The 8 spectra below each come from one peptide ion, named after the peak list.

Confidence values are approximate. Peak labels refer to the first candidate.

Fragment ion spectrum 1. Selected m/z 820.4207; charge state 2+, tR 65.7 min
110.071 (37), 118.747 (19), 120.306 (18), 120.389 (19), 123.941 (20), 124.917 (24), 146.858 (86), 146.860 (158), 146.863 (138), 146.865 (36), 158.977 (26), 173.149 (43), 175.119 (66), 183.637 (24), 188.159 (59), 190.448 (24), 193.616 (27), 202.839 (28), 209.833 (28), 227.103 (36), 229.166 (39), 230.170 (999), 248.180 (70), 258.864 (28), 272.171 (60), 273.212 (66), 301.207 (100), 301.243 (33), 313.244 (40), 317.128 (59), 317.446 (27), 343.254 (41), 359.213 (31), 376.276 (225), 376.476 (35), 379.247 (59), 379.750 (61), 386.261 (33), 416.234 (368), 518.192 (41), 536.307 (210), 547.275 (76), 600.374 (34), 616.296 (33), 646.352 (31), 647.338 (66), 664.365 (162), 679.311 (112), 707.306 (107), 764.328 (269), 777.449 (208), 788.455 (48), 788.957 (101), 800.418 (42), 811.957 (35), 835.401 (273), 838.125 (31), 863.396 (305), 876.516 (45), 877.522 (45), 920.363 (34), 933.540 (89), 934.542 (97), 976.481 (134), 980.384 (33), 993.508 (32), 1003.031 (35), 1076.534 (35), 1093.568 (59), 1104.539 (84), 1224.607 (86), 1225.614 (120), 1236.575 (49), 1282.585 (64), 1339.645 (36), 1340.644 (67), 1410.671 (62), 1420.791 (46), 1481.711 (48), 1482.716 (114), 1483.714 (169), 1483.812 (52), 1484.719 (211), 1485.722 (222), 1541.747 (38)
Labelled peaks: 230.170 is tag ion, 416.234 is b2, 863.396 is b6, 835.401 is a6, 764.328 is b5, 376.276 is y1, 536.307 is y2, 777.449 is y4, 664.365 is y3, 976.481 is b7, 1225.614 is y8 13C, 679.311 is a4, 707.306 is b4, 301.207 is b1, 934.542 is y6 13C, 933.540 is y6, 1224.607 is y8, 1104.539 is b8, 547.275 is b3, 273.212 is a1, 647.338 is y3-NH3, 317.128 is int(C[+57.0215]GV), 1093.568 is y7, 877.522 is y5 13C, 876.516 is y5, 1339.645 is y9, 1076.534 is y7-NH3, 646.352 is y3-H2O
Top hit: [+229.1629]-ADMC[+57.0215]GVLQC[+57.0215]K[+229.1629]
Estimated probability: 99%
Competing matches: none
Chemical formula: C62[13C]8H120N16[15N]2O20S3
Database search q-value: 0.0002
Protein's organism: Homo sapiens
Order taken from the database: none

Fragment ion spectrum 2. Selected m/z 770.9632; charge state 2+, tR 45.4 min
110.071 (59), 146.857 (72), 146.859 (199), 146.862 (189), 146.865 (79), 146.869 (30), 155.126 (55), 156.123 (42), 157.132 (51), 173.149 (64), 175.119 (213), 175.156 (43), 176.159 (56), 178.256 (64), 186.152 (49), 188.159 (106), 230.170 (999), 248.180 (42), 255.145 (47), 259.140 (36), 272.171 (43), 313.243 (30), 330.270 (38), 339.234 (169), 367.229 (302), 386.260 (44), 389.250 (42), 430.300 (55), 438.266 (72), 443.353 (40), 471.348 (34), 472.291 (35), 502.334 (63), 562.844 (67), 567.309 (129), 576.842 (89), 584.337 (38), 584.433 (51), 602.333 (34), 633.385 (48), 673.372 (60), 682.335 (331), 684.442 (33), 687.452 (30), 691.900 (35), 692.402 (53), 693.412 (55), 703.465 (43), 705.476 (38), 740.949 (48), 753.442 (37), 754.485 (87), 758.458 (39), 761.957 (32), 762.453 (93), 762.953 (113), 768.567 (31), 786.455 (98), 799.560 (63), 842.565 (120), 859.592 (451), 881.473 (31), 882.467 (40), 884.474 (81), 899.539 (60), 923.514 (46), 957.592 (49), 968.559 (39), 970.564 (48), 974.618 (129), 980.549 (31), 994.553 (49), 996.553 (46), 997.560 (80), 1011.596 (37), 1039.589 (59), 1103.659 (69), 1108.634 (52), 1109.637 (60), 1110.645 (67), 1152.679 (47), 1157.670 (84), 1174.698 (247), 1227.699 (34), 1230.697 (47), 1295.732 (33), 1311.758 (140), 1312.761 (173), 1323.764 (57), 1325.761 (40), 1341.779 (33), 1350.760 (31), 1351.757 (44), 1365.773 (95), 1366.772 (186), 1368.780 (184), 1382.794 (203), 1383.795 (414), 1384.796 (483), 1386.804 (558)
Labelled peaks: 230.170 is tag ion, 859.592 is y5, 682.335 is b4, 367.229 is b1, 1174.698 is y8, 175.119 is y1, 339.234 is a1, 567.309 is b3, 974.618 is y6, 842.565 is y5-NH3, 762.953 is parent-NH3²⁺ 13C, 762.453 is parent-NH3²⁺, 576.842 is b6²⁺, 1157.670 is y8-NH3, 438.266 is b2, 1103.659 is y7, 502.334 is y4, 673.372 is int(AEDK[+229.1629]), 1039.589 is b5, 110.071 is imm. H, 430.300 is y5²⁺, 584.433 is int(K[+229.1629]LI), 957.592 is y6-NH3, 633.385 is b7²⁺, 1152.679 is b6, 389.250 is y3, 1011.596 is a5, 259.140 is y2-NH3, 602.333 is int(EDK[+229.1629]), 761.957 is parent-H2O²⁺
Top hit: [+229.1629]-HAEDK[+229.1629]LITR
Estimated probability: 99%
Competing matches: none
Chemical formula: C62[13C]8H119N17[15N]2O19
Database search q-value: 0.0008
Order taken from the database: none

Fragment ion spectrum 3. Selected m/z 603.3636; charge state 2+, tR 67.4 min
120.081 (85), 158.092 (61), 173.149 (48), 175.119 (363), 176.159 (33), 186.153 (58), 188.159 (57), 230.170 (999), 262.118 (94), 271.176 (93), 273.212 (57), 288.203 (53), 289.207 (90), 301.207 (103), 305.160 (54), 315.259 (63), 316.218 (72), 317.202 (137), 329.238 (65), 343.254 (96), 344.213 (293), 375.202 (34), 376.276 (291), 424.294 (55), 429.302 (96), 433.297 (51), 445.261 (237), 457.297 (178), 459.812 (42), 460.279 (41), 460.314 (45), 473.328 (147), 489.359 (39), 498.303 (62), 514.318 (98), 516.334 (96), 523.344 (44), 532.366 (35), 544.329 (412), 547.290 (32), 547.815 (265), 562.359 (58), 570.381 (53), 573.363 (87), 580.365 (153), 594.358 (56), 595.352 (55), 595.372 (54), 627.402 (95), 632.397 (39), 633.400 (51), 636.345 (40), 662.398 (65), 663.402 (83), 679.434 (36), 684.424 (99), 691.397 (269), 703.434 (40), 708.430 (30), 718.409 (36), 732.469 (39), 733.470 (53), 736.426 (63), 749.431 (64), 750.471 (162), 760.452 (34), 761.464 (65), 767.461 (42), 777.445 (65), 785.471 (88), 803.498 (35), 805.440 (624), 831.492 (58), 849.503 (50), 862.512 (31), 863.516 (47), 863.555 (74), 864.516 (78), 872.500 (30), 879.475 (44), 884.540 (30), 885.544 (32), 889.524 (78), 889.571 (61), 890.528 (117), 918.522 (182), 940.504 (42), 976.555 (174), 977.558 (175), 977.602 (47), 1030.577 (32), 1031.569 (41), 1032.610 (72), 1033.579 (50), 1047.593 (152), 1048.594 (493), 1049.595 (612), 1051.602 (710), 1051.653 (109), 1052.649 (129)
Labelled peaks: 230.170 is tag ion, 805.440 is b5, 544.329 is b3, 175.119 is y1, 691.397 is b4, 445.261 is b2, 918.522 is b6, 317.202 is b1, 890.528 is a6, 516.334 is a3, 271.176 is y2-NH3, 289.207 is a1, 120.081 is imm. F, 663.402 is a4, 889.524 is y7, 777.445 is a5, 662.398 is y5, 761.464 is y6, 498.303 is y4-NH3, 158.092 is y1-NH3, 594.358 is parent-H2O²⁺, 288.203 is y2, 375.202 is int(QVF), 872.500 is y7-NH3
Top hit: [+229.1629]-SQVFNILR
Estimated probability: 99%
Competing matches: none
Chemical formula: C52[13C]4H93N14[15N]O14
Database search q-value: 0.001
Protein's organism: Homo sapiens
Order taken from the database: none

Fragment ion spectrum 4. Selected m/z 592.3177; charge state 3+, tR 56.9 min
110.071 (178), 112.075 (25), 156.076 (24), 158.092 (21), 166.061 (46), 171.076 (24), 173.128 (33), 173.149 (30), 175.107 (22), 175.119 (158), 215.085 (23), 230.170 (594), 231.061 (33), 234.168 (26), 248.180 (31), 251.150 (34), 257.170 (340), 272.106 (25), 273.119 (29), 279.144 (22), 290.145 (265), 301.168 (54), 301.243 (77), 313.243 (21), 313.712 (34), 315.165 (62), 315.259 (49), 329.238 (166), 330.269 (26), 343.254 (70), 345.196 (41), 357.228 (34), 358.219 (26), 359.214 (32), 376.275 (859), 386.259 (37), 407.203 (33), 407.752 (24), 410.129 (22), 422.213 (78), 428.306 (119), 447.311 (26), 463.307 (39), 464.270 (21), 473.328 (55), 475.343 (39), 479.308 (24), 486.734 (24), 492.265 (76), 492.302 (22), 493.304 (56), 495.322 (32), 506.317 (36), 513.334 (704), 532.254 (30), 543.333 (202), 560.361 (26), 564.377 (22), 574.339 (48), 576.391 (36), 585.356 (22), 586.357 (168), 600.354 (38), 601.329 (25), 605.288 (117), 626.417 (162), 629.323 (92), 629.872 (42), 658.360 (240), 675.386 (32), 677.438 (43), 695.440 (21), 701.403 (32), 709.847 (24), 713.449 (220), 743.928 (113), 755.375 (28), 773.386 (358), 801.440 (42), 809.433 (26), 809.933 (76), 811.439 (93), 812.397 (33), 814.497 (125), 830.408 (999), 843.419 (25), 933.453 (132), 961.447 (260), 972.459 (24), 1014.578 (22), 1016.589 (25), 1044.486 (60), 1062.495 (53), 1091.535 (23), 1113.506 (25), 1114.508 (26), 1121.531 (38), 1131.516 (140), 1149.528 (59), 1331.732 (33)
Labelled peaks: 830.408 is b6, 376.275 is y1, 513.334 is y2, 230.170 is tag ion, 773.386 is b5, 257.170 is y2²⁺, 961.447 is b7, 658.360 is b4, 713.449 is y4, 543.333 is b3, 110.071 is imm. H, 329.238 is b1, 626.417 is y3, 1131.516 is b9-H2O, 933.453 is a7, 814.497 is y5, 428.306 is b2, 301.243 is a1, 1044.486 is b8-H2O, 1149.528 is b9, 1062.495 is b8, 1121.531 is a9, 251.150 is int(LH), 313.712 is y3²⁺, 357.228 is y4²⁺, 231.061 is int(DD), 812.397 is b6-H2O, 495.322 is y2-H2O, 755.375 is b5-H2O, 407.752 is y5²⁺, 464.270 is y6-H2O²⁺, 695.440 is y4-H2O
Top hit: [+229.1629]-VVDDDGMTSLHK[+229.1629]
Estimated probability: 99%
Competing matches: none
Chemical formula: C70[13C]8H129N17[15N]2O25S
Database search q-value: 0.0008
Protein's organism: Homo sapiens
Order taken from the database: none

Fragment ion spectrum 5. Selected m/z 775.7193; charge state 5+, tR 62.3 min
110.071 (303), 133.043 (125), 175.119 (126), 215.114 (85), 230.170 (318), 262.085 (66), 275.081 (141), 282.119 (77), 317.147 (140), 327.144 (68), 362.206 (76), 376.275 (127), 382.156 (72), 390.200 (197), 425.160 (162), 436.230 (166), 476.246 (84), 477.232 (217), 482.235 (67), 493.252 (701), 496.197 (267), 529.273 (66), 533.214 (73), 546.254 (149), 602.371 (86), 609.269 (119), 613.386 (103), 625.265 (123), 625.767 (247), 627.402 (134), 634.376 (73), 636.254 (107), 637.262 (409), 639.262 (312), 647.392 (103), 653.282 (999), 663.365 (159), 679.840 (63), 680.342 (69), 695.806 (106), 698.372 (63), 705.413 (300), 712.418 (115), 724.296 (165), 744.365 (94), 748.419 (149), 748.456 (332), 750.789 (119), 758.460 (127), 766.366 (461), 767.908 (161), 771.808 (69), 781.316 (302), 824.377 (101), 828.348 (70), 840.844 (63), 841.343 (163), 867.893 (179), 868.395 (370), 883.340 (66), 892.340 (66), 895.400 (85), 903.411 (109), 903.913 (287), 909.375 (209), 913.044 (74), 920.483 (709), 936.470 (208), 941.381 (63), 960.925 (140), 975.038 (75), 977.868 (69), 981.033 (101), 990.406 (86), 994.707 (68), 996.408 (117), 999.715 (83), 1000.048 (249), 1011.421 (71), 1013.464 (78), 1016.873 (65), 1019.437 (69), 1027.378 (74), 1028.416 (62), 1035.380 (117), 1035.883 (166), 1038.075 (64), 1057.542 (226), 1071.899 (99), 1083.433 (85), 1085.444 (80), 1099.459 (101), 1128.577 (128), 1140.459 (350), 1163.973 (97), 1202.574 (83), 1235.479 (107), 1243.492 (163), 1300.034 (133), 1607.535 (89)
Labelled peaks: 653.282 is y6, 493.252 is y5, 766.366 is y7, 637.262 is b3, 868.395 is y15²⁺ 13C, 1140.459 is b9, 230.170 is tag ion, 639.262 is b10²⁺, 110.071 is imm. H, 781.316 is b5, 477.232 is b2, 909.375 is b6, 936.470 is y9, 390.200 is b1, 867.893 is y15²⁺, 1035.883 is b16²⁺ 13C, 436.230 is y4, 724.296 is b4, 275.081 is int(C[+57.0215]GG), 960.925 is y17²⁺, 175.119 is y1, 133.043 is imm. C(cam), 609.269 is a3, 996.408 is b7, 1035.380 is b16²⁺, 903.411 is y16²⁺, 636.254 is y6-NH3, 695.806 is b11²⁺, 824.377 is y14²⁺, 744.365 is y13²⁺, 1083.433 is b8, 215.114 is y2-NH3, 1202.574 is y11, 282.119 is int(SGH), 362.206 is a1, 533.214 is int(SC[+57.0215]ER), 977.868 is b15²⁺, 680.342 is y12²⁺ 13C, 327.144 is y6²⁺, 892.340 is b6-NH3, 679.840 is y12²⁺
Top hit: [+229.1629]-C[+57.0215]SC[+57.0215]SGQSSGHLC[+57.0215]EC[+57.0215]DDASC[+57.0215]ERHEGILC[+57.0215]GGFGR
Estimated probability: 99%
Competing matches: none
Chemical formula: C147[13C]4H237N50[15N]O57S6
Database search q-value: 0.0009
Protein's organism: Homo sapiens
Order taken from the database: C12-D15, H22-E23, G24-I25, G29-G31

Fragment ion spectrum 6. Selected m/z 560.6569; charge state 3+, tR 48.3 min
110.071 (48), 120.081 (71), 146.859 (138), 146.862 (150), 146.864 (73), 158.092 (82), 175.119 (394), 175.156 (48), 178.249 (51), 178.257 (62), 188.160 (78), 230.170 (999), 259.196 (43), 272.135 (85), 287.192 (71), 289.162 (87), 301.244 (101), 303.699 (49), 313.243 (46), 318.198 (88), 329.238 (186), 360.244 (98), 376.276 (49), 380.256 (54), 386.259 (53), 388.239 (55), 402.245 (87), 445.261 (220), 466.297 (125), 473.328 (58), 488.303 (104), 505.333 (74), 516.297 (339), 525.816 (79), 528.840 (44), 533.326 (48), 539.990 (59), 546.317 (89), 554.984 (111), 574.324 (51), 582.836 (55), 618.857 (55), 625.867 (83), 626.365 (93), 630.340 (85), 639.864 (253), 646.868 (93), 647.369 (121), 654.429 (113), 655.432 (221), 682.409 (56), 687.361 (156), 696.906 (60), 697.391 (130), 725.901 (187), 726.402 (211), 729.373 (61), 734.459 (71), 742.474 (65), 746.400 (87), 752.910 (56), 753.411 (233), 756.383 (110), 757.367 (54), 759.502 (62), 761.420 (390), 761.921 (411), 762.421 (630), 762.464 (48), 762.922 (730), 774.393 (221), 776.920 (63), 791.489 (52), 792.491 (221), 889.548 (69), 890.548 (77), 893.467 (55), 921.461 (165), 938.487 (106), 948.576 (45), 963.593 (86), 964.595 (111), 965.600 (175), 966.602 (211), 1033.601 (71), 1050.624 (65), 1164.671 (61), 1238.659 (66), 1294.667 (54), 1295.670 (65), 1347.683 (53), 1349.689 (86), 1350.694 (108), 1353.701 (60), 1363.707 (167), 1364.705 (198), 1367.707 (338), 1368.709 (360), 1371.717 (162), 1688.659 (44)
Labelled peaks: 230.170 is tag ion, 175.119 is y1, 516.297 is b4, 639.864 is b9²⁺, 774.393 is b7, 445.261 is b3, 921.461 is b8, 687.361 is b6, 697.391 is y11²⁺, 647.369 is y10²⁺ 13C, 554.984 is parent-NH3³⁺, 756.383 is b7-H2O, 488.303 is y6-H2O²⁺, 360.244 is a2, 646.868 is y10²⁺, 402.245 is y3, 289.162 is y2, 746.400 is a7, 272.135 is y2-NH3, 630.340 is b5, 158.092 is y1-NH3, 525.816 is y7²⁺, 890.548 is y5-NH3 13C, 287.192 is b1, 1033.601 is y7-NH3, 120.081 is imm. F, 889.548 is y5-NH3, 1050.624 is y7, 742.474 is y4-NH3, 759.502 is y4, 1164.671 is y8, 582.836 is y8²⁺, 893.467 is a8, 388.239 is b2, 757.367 is b7-NH3, 380.256 is y4²⁺, 574.324 is y8-NH3²⁺, 259.196 is a1
Top hit: [+229.1629]-GTGANGSFK[+229.1629]LNR
Estimated probability: 99%
Competing matches: none
Chemical formula: C67[13C]8H124N20[15N]2O21
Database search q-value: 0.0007
Order taken from the database: none

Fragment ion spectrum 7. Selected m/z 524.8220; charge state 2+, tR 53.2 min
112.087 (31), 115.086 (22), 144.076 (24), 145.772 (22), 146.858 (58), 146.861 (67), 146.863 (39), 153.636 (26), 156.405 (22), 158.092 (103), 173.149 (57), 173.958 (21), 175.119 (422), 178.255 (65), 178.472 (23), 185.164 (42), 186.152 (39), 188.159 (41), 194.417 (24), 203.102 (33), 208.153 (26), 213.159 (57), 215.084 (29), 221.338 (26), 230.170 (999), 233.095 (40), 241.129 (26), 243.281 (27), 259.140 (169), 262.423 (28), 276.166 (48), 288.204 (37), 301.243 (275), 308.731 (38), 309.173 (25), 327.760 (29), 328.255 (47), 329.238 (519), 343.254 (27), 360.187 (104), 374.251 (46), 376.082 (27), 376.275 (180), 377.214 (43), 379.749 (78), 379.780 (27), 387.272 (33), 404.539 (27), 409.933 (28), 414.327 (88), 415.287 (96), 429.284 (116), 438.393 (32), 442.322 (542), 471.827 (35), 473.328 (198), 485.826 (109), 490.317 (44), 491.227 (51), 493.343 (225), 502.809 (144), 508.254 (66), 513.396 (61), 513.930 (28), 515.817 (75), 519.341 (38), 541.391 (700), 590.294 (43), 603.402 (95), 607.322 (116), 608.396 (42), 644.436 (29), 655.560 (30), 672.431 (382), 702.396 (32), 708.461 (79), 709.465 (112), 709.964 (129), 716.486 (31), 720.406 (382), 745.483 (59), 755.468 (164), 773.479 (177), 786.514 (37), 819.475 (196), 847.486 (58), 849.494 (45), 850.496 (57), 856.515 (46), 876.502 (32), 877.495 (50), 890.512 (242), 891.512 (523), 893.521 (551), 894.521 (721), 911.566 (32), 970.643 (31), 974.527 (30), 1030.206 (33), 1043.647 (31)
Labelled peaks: 230.170 is tag ion, 541.391 is b3, 442.322 is b2, 329.238 is b1, 175.119 is y1, 720.406 is y6, 672.431 is b4, 301.243 is a1, 773.479 is b5, 259.140 is y2-NH3, 755.468 is b5-H2O, 607.322 is y5, 360.187 is y3-NH3, 158.092 is y1-NH3, 414.327 is a2, 515.817 is parent-H2O²⁺, 508.254 is y4, 513.396 is a3, 745.483 is a5, 213.159 is int(IV), 491.227 is y4-NH3, 276.166 is y2, 856.515 is b6-H2O, 590.294 is y5-NH3, 377.214 is y3, 185.164 is int(IV-CO), 233.095 is int(MT), 203.102 is int(TT), 702.396 is y6-H2O, 112.087 is imm. R-NH3, 215.084 is int(MT-H2O), 644.436 is a4
Top hit: [+229.1629]-VIVMTTR
Estimated probability: 99%
Competing matches: none
Chemical formula: C43[13C]4H86N11[15N]O12S
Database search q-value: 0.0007
Order taken from the database: none

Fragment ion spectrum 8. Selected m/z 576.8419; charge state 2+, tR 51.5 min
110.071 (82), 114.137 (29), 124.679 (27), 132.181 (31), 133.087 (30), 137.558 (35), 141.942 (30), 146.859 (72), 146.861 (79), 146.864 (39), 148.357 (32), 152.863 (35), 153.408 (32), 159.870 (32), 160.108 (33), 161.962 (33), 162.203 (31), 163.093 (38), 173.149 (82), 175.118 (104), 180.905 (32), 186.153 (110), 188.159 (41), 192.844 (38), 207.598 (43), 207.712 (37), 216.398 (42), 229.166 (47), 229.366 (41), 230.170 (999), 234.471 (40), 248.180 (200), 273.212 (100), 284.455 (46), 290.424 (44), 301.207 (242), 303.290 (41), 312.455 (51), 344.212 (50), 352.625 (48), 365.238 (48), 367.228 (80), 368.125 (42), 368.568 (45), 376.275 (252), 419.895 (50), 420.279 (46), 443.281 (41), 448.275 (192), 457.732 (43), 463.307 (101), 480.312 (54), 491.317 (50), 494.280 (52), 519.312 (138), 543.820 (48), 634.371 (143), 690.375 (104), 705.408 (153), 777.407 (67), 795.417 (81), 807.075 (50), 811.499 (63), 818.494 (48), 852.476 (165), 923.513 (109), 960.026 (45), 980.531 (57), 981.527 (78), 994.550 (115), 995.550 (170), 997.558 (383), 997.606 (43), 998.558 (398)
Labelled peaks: 230.170 is tag ion, 376.275 is y1, 301.207 is b1, 448.275 is b2, 852.476 is y6, 705.408 is y5, 634.371 is y4, 519.312 is b3, 690.375 is b5, 463.307 is y2, 273.212 is a1, 777.407 is b6, 491.317 is a3, 420.279 is a2
Top hit: [+229.1629]-AFAGNSK[+229.1629]
Estimated probability: 99%
Competing matches: none
Chemical formula: C46[13C]8H87N11[15N]2O14
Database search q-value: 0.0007
Order taken from the database: G4-N5

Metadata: The study covers Homo sapiens and Bos taurus. The study maps C-terminal cyclic imide post-translational modifications in proteins and tests whether the E3 ligase adaptor cereblon recognises them as degrons. Proteomes of tissues (red blood cells, bovine lens) and human cell lines were profiled by TMT-labelled quantitative proteomics to see how cereblon regulates these modifications globally. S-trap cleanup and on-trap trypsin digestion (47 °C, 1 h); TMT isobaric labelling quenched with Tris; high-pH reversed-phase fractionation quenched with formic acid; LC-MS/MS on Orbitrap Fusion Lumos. Proteolysis was carried out with trypsin. Instrument and fragmentation method: Orbitrap Fusion Lumos, HCD.